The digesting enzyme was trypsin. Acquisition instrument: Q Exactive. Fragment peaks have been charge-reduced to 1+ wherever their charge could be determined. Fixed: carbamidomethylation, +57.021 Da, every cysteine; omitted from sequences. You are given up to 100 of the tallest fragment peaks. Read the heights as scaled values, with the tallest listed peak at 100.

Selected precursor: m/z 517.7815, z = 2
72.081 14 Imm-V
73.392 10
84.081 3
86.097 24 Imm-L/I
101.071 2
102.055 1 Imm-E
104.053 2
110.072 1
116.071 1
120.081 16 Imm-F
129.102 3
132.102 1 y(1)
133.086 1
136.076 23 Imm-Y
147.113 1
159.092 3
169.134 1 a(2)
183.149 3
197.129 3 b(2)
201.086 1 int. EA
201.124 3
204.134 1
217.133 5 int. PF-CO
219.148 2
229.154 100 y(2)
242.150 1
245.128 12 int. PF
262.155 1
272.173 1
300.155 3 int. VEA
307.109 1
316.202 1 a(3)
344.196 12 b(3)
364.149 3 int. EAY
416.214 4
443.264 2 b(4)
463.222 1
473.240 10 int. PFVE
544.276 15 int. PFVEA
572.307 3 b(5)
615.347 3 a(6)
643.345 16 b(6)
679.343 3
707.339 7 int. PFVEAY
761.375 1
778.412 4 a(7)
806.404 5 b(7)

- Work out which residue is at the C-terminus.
  Leucine or isoleucine, i.e. L/I.

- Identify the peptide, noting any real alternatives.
  1. VPFVEAYPL [0.99]

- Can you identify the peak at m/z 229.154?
  What appears at m/z 229.154 is y(2), namely the last 2 residues (PL), charge 1+.

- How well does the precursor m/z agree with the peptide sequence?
  By calculation the m/z is 517.7815, which means an error of 0.0 ppm.

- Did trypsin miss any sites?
  None.